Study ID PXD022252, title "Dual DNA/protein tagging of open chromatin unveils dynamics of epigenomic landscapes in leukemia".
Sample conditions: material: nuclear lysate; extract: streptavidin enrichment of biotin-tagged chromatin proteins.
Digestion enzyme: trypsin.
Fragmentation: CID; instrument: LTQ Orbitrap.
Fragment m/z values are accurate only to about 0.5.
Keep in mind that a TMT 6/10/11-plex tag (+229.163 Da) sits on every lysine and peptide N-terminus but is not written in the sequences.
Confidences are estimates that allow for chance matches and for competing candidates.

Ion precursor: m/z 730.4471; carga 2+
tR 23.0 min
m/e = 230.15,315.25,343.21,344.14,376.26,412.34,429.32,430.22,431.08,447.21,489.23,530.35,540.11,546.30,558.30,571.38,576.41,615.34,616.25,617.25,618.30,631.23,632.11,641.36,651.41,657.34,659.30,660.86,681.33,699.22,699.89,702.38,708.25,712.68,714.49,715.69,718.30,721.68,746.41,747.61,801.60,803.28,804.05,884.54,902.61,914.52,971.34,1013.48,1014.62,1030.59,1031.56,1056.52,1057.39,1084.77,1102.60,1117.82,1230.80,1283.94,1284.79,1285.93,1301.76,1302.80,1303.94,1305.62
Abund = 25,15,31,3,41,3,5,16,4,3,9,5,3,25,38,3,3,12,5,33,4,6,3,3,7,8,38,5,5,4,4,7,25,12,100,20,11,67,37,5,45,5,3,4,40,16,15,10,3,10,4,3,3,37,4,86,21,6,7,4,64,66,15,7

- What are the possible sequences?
  #1 LSQTSPAGLK | secure

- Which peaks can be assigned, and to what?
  [(714.49, "y5"), (1117.82, "y9"), (721.68, "p-18^2"), (801.60, "y6"), (376.26, "y1"), (902.61, "y7"), (558.30, "b3"), (659.30, "b4"), (746.41, "b5"), (1084.77, "b9"), (617.25, "y4"), (343.21, "b1"), (546.30, "y3"), (715.69, "y5 isotope"), (914.52, "b7"), (430.22, "b2"), (315.25, "a1"), (971.34, "b8"), (1030.59, "y8"), (1013.48, "y8-17"), (489.23, "y2"), (530.35, "a3"), (747.61, "b5 isotope"), (618.30, "y4 isotope"), (1031.56, "y8 isotope"), (431.08, "b2 isotope"), (884.54, "y7-18"), (412.34, "b2-18"), (641.36, "b4-18"), (1056.52, "a9"), (1014.62, "y8-17 isotope")]